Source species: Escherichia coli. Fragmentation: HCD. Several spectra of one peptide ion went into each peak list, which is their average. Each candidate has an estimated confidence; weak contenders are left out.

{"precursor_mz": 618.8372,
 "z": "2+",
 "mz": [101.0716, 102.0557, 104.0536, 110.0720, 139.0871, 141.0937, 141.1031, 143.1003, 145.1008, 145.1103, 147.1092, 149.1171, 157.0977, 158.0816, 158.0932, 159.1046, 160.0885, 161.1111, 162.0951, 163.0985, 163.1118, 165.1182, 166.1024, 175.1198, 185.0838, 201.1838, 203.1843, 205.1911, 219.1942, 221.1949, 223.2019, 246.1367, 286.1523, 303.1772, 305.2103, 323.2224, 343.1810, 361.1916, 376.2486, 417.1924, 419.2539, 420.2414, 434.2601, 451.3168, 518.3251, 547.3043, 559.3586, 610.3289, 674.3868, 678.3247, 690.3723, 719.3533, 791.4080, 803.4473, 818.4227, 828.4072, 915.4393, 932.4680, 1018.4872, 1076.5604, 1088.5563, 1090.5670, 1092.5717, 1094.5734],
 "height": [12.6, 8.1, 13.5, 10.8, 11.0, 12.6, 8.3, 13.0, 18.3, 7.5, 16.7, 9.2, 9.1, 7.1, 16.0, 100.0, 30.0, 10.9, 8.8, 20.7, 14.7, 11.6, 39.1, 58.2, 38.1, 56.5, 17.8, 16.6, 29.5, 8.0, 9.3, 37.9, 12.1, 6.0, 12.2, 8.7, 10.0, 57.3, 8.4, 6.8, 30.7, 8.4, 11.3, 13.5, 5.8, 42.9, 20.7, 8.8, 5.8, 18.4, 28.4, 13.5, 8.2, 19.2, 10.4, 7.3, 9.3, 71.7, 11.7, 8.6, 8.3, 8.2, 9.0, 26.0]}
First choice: [iTRAQ8plex]-NVGDLMQR
Conf.: 99%
PTMs: an iTRAQ 8-plex tag on the N-terminus; Calculated mass: 1235.6599 Da; Bond coverage: 6 of 7; Protein match: Replicative helicase loader DnaC (dnaC, P0AEF0); Residues: 3-10; Taxon: Escherichia coli; Order not fixed by the main ion series: G3-D4
Annotation:
* 175.1198 = y1
* 303.1772 = y2
* 547.3043 = y4
* 719.3533 = y6
* 818.4227 = y7
* 419.2539 = b1
* 518.3251 = b2
* 690.3723 = b4
* 803.4473 = b5
* 158.0932 = y1-NH3
* 286.1523 = y2-NH3
* 417.1924 = y3-NH3
* 610.3289 = precursor-NH3++
* 101.0716 = imm. Q
* 104.0536 = imm. M
* 305.2103 = cleaved tag